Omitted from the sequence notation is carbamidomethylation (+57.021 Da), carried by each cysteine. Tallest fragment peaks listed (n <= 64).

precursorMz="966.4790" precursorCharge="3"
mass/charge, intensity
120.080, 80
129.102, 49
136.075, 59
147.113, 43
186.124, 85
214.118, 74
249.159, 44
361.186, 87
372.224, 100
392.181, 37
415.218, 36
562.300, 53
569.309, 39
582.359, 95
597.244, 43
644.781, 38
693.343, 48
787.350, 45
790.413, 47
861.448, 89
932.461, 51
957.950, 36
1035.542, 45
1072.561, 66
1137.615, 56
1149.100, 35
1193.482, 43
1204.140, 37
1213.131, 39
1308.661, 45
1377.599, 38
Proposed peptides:
- SFEHAYSQEGGLAVLYGNIALDGCVVK [90%]
PTMs: only the fixed ones
Chemical formula: C129H197N33O41S
Theoretical neutral mass: 2896.4065 Da
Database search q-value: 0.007
Neutral mass: 2896.415 Da
Stretches of unproven order: S1-G11, L12-A13, V14-L15, Y16-I19, L21-D22, G23-V26
Peaks accounted for: y8 (861.448), F immonium (120.080), Y immonium (136.075), y5 (562.300), y1-H2O (129.102), y7 (790.413), y12 (1308.661), b11 (1193.482), b11^2 (597.244), y1 (147.113), b13 (1377.599), b12-H2O^2 (644.781)

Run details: Recorded for this sample: material: biological traces on historical clothing; extract: SDS-PAGE single band, trypsin digest. Digestion of the proteins employed trypsin. Note that the instrument was Orbitrap Astral.